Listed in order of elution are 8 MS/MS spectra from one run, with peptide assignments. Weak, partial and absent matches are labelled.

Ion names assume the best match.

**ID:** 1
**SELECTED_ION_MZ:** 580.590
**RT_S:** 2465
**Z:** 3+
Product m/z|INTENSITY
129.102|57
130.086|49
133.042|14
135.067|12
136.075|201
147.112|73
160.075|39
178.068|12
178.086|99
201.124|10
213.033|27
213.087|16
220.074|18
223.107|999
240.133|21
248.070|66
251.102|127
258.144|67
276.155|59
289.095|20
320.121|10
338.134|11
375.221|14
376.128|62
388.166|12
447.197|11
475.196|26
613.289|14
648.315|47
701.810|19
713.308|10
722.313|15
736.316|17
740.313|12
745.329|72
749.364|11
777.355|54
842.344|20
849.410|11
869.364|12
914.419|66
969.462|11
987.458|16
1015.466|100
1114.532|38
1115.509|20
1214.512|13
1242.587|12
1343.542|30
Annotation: 147.11 = y1, 276.16 = y2, 375.22 = y3, 648.32 = y6, 777.36 = y7, 914.42 = y8, 1015.47 = y9, 1114.53 = y10, 1242.59 = y11, 701.81 = y12++, 745.33 = y13++, 251.10 = b2, 338.13 = b3, 129.10 = y1-H2O, 130.09 = y1-NH3, 258.14 = y2-H2O, 613.29 = y11-NH3++, 736.32 = y13-H2O++, 320.12 = b3-H2O, 223.11 = a2, 201.12 = internal-VT, 220.07 = internal-SC(+57.02)-CO, 248.07 = internal-SC(+57.02), 289.10 = internal-C(+57.02)Q, 376.13 = internal-SC(+57.02)Q, 388.17 = internal-C(+57.02)QV, 475.20 = internal-SC(+57.02)QV, 133.04 = immonium C(cam), 136.08 = immonium Y
Putative IDs:
  SYSC(+57.02)QVTHEGS(+27.99)TVEK [55%]
  SYSC(+57.02)QVTHEGST(+27.99)VEK [35%]
The peaks do not settle the modification site.

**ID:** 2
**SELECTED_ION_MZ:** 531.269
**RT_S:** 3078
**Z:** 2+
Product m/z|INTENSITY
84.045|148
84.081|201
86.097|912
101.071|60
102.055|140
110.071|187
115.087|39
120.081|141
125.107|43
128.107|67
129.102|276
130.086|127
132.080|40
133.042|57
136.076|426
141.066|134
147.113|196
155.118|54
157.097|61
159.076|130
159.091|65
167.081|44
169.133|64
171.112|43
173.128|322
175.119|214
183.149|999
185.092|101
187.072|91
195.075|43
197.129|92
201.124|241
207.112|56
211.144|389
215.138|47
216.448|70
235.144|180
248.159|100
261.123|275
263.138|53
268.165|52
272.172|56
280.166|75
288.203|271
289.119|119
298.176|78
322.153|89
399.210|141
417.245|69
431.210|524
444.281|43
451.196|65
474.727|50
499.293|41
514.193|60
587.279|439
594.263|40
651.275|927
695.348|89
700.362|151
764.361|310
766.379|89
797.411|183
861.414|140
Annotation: 175.12 = y1, 322.15 = y2, 451.20 = y3, 651.28 = y5, 764.36 = y6, 861.41 = y7, 431.21 = y7++, 474.73 = y8++, 201.12 = b2, 298.18 = b3, 289.12 = y4-NH3++, 587.28 = y5-CH4SO, 700.36 = y6-CH4SO, 797.41 = y7-CH4SO, 399.21 = y7-CH4SO++, 280.17 = b3-H2O, 173.13 = a2, 268.17 = internal-PLG, 84.05 = immonium E-H2O, 86.10 = immonium L/I, 102.06 = immonium E
Putative IDs:
  LSPLGE(+14.02)EM(+15.99)R [85%]
  LSPLGEE(+14.02)M(+15.99)R [5%]
The peaks do not settle the modification site.
Calculated monoisotopic mass: 1060.5223 Da

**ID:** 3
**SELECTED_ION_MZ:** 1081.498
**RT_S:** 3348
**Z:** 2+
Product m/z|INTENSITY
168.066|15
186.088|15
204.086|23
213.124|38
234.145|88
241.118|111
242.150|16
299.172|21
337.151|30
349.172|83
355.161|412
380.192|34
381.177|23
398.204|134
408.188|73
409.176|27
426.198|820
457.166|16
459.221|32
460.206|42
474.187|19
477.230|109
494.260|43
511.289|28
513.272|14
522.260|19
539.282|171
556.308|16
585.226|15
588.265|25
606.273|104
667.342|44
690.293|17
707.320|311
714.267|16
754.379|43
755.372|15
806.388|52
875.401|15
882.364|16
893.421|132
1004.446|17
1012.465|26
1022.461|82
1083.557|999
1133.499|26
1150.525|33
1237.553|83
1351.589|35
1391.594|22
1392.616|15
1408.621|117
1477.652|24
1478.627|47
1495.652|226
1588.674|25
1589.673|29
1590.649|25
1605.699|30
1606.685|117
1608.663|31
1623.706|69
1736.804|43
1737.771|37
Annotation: 234.15 = y2, 349.17 = y3, 477.23 = y4, 606.27 = y5, 707.32 = y6, 806.39 = y7, 893.42 = y8, 1022.46 = y9, 1150.53 = y10, 1237.55 = y11, 1351.59 = y12, 1408.62 = y13, 1495.65 = y14, 1623.71 = y15, 1736.80 = y16, 241.12 = b2, 355.16 = b3, 426.20 = b4, 539.28 = b5, 667.34 = b6, 754.38 = b7, 1012.47 = b10, 459.22 = y4-H2O, 460.21 = y4-NH3, 588.27 = y5-H2O, 690.29 = y6-NH3, 1004.45 = y9-H2O, 1133.50 = y10-NH3, 1391.59 = y13-NH3, 1477.65 = y14-H2O, 1478.63 = y14-NH3, 1605.70 = y15-H2O, 1606.69 = y15-NH3, 337.15 = b3-H2O, 408.19 = b4-H2O, 409.18 = b4-NH3, 522.26 = b5-NH3, 213.12 = a2, 398.20 = a4, 511.29 = a5, 186.09 = internal-NA, 242.15 = internal-LQ, 299.17 = internal-NAL
Putative IDs:
  (+26.02)-VDNALQSGNSQESVTEQDSK [85%]
Calculated monoisotopic mass: 2160.9771 Da

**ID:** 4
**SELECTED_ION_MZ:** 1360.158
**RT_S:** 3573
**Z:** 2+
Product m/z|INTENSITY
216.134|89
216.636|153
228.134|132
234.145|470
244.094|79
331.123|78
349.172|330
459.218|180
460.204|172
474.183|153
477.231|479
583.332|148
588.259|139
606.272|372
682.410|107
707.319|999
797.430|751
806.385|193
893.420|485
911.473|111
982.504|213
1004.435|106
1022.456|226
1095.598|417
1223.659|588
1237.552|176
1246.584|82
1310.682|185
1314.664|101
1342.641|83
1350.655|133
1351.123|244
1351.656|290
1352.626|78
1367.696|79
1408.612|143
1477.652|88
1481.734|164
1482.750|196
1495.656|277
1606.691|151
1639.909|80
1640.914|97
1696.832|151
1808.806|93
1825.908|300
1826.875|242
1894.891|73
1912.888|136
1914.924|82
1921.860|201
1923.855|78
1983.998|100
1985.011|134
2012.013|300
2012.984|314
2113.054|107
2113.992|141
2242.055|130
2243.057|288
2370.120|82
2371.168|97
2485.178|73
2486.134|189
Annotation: 234.15 = y2, 349.17 = y3, 477.23 = y4, 606.27 = y5, 707.32 = y6, 806.39 = y7, 893.42 = y8, 1022.46 = y9, 1237.55 = y11, 1408.61 = y13, 1495.66 = y14, 1921.86 = y18, 1246.58 = y22++, 228.13 = b2, 1482.75 = b13, 1826.88 = b16, 2012.98 = b18, 2243.06 = b20, 2371.17 = b21, 2486.13 = b22, 216.13 = y2-H2O, 459.22 = y4-H2O, 460.20 = y4-NH3, 588.26 = y5-H2O, 1004.44 = y9-H2O, 1477.65 = y14-H2O, 1606.69 = y15-NH3, 1985.01 = a18, 1351.66 = precursor-NH3++, 244.09 = internal-QD, 331.12 = internal-QDS, 474.18 = internal-TEQD
Putative IDs:
  VQWK(+42.05)VDNALQSGNSQESVTEQDSK [85%]
Calculated monoisotopic mass: 2718.3097 Da

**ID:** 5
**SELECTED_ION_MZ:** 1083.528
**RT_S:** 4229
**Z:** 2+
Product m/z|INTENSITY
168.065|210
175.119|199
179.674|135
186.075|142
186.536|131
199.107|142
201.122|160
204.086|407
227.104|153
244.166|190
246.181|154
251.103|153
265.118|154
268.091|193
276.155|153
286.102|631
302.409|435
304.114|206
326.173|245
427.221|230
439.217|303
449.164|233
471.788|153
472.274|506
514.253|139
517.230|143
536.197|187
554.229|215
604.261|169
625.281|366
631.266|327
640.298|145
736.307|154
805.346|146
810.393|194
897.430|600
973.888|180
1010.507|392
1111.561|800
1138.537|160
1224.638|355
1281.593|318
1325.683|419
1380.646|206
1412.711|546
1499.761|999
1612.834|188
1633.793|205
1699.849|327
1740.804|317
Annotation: 276.16 = y2, 439.22 = y3, 625.28 = y5, 810.39 = y6, 897.43 = y7, 1010.51 = y8, 1111.56 = y9, 1224.64 = y10, 1325.68 = y11, 1412.71 = y12, 1499.76 = y13, 1699.85 = y15, 304.11 = b3, 1612.83 = b15, 286.10 = b3-H2O, 449.16 = b4-H2O, 536.20 = b5-H2O, 736.31 = b7-H2O, 1138.54 = b11-H2O, 201.12 = internal-SL, 251.10 = internal-YS, 265.12 = internal-TY
Putative IDs:
  DSTYSLSSTLTLSK(+57.02)ADYEK [90%]
Calculated monoisotopic mass: 2165.0376 Da

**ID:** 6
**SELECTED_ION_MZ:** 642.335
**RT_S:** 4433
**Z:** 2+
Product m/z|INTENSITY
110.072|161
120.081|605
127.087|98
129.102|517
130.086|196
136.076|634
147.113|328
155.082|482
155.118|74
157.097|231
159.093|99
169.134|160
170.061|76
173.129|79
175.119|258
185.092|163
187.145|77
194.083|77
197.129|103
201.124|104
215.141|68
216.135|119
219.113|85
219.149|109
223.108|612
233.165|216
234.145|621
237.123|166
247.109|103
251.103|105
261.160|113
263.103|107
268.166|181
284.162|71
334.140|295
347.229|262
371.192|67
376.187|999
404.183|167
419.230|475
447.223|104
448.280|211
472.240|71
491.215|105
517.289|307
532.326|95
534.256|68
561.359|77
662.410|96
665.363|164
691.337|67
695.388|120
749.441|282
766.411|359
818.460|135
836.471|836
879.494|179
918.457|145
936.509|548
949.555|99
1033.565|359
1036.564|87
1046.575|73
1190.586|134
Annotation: 175.12 = y1, 665.36 = y5, 766.41 = y6, 879.49 = y7, 936.51 = y8, 1033.57 = y9, 517.29 = y9++, 251.10 = b2, 532.33 = y4-H2O, 223.11 = a2, 268.17 = internal-PGL, 136.08 = immonium Y
Putative IDs:
  SYPGLTS(+27.99)YLVR [85%]
Calculated monoisotopic mass: 1282.6558 Da

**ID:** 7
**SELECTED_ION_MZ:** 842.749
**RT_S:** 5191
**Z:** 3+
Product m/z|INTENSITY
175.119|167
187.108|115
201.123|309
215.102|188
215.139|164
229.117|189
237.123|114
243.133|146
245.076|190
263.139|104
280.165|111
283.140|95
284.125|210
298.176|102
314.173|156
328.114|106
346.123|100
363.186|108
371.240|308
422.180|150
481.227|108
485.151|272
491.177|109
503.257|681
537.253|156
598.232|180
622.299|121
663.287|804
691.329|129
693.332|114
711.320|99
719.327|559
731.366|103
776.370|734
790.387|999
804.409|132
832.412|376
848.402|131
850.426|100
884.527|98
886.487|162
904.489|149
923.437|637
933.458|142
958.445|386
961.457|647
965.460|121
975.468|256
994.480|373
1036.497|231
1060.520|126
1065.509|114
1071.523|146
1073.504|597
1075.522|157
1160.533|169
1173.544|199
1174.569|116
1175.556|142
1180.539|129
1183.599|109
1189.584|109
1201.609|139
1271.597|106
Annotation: 175.12 = y1, 503.26 = y5, 663.29 = y6, 776.37 = y7, 923.44 = y8, 994.48 = y9, 1065.51 = y10, 1180.54 = y11, 229.12 = b2, 904.49 = b9, 731.37 = b14++, 201.12 = a2
Putative IDs:
  EVGTPHGIILDS(+27.99)VDAAFIC(+57.02)PGSSR [35%]

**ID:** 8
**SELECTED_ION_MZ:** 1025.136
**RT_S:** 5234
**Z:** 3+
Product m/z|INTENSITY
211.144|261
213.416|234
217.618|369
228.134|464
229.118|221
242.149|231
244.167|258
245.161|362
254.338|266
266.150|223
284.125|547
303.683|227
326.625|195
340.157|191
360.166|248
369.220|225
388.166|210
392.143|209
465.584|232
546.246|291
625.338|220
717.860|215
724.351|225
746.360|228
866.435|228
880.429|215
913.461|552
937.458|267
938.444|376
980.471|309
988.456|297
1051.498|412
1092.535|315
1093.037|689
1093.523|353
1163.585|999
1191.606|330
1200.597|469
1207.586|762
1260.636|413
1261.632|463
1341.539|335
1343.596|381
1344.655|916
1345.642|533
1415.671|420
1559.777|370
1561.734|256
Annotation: 546.25 = y5, 746.36 = y7, 980.47 = y9, 1051.50 = y10, 1207.59 = y12, 1344.66 = y13, 1415.67 = y14, 1092.54 = y21++, 228.13 = b3, 388.17 = b4, 1341.54 = b14-H2O, 242.15 = internal-GLA, 1093.04 = y21++ isotope
Putative IDs:
  GGIC(+57.02)N(+0.98)GDGGTPLVC(+57.02)EGLAHGVASFSLGPC(+57.02)GR [35%]

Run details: The sample material stems from Homo sapiens. Recorded for this sample: material: wound fluid; clinical group: fingertip amputation wound; treatment: silicone finger cap. The proteins were cleaved with trypsin. The instrument was Q Exactive HF.